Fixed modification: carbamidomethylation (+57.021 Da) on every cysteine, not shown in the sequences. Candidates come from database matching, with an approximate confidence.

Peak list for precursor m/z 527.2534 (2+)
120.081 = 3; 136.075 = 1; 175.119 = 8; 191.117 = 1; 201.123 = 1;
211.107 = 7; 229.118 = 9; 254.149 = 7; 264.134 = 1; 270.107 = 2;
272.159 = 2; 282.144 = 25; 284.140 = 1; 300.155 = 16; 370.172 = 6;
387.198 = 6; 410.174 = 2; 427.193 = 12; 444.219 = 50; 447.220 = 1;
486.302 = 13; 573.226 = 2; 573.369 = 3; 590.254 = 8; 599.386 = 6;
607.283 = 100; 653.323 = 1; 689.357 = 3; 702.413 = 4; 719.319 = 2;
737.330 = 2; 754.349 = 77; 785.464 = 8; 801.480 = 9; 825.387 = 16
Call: (fo)-LSAFYGPDR, probability 90%
Modified residues: formylation on the N-terminus | Mass error: -0.4 ppm | Explained intensity: 85% | Bonds covered: 6 of 8 | Protein: Chlorophyll a-b binding protein, chloroplastic (Lhcb3, Q9ZSJ4) | Position in protein: 49-57
Explained peaks: 120.08 is Imm-F | 136.08 is Imm-Y | 175.12 is y1 | 201.12 is a2 | 211.11 is b2-H2O | 229.12 is b2 | 270.11 is int(GPD) | 272.16 is a3 | 282.14 is b3-H2O | 300.16 is b3 | 370.17 is y3-NH3 | 387.20 is y3 | 427.19 is y4-NH3 | 444.22 is y4 | 447.22 is b4 | 590.25 is y5-NH3 | 607.28 is y5 | 737.33 is y6-NH3 | 754.35 is y6 | 825.39 is y7

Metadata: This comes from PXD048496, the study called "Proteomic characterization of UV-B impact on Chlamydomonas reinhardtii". The sample is from Chlamydomonas reinhardtii. Conditions of this sample: material: cells, membrane-enriched pellet; treatment: UV-B; time: 16 h; medium: High Salt Medium. Digestion: trypsin. MS instrument: Q Exactive HF.